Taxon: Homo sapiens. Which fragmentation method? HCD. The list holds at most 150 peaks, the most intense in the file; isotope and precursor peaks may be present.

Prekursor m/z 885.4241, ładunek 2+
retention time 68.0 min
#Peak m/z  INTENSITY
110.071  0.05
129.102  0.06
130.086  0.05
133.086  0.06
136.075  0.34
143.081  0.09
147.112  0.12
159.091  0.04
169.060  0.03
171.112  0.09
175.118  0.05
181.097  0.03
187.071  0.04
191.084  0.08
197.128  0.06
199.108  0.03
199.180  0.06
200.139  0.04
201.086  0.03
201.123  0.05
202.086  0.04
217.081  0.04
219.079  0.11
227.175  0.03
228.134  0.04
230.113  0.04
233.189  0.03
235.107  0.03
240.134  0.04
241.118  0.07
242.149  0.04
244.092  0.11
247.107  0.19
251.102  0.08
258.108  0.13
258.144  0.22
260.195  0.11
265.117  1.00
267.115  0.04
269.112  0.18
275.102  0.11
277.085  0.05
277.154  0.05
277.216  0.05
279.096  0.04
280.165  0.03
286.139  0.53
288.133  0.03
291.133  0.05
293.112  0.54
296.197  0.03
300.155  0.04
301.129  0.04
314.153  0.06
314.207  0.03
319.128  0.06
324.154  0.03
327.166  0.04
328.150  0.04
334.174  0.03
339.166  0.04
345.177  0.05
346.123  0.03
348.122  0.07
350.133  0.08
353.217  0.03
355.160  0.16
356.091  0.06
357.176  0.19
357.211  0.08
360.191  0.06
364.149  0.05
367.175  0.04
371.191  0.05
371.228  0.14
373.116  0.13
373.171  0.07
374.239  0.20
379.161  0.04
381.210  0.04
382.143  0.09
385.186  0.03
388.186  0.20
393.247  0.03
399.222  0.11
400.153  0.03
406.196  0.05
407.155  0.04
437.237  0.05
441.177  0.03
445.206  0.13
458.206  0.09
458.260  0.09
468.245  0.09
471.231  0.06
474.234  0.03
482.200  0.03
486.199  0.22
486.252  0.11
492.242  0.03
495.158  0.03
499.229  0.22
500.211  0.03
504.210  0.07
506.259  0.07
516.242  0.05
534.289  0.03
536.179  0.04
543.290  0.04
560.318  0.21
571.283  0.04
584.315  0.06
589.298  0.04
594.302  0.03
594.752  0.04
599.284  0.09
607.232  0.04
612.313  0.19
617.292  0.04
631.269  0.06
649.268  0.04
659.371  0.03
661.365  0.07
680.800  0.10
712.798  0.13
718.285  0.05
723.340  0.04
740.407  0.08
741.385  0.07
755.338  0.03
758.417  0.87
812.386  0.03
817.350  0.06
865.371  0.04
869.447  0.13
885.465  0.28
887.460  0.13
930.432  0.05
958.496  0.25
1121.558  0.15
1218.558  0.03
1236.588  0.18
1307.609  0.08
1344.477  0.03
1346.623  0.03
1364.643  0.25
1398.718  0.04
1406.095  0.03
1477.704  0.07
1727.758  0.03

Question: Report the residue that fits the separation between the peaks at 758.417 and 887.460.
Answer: Gap of 129.043 observed, consistent with residue mass 129.043 for glutamate (E).

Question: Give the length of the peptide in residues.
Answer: 15 residues.

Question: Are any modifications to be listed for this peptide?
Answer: No modification to report.

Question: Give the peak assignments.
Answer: 129.102 y1-H2O; 130.086 y1-NH3; 136.075 immonium Y; 147.112 y1; 159.091 immonium W; 171.112 internal LG; 181.097 internal PT-H2O; 187.071 internal AD; 199.108 internal PT; 200.139 internal NL-CO; 201.086 internal AE; 228.134 internal NL; 235.107 internal YA; 242.149 internal LGA; 244.092 internal GAD; 251.102 internal DY-CO; 260.195 y2; 265.117 a2; 275.102 b2-H2O; 277.154 internal YL; 279.096 internal DY; 288.133 internal TW; 293.112 b2; 301.129 internal WN; 328.150 internal EPT; 334.174 internal YLG; 350.133 internal ADY; 357.176 internal LGAD; 357.211 y3-NH3; 364.149 internal YAE; 367.175 internal PTW-H2O; 374.239 y3; 385.186 internal PTW; 388.186 b3-H2O; 406.196 b3; 407.155 internal GADY; 445.206 b4-H2O; 499.229 internal PTWN; 516.242 b5-H2O; 543.290 y4-NH3; 560.318 y4; 612.313 internal PTWNL; 631.269 b6-H2O; 661.365 y5; 740.407 y6-H2O; 741.385 y6-NH3; 758.417 y6; 812.386 y14-NH3(2+); 865.371 b8-H2O; 869.447 y7-H2O; 887.460 y7; 958.496 y8; 1121.558 y9; 1236.588 y10; 1346.623 y12-H2O; 1364.643 y12

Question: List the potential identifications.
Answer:
1) EYLGADYAEPTWNLK - near certain

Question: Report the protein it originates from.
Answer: Aminopeptidase N (ANPEP, P15144), residues 418 to 432.

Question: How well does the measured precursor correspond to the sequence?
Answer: Calculated m/z 885.4227 implies an error of +1.6 ppm.

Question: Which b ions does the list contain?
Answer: b2 and b3.

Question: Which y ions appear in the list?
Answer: y1, y2, y3, y4, y5, y6, y7, y8, y9, y10 and y12.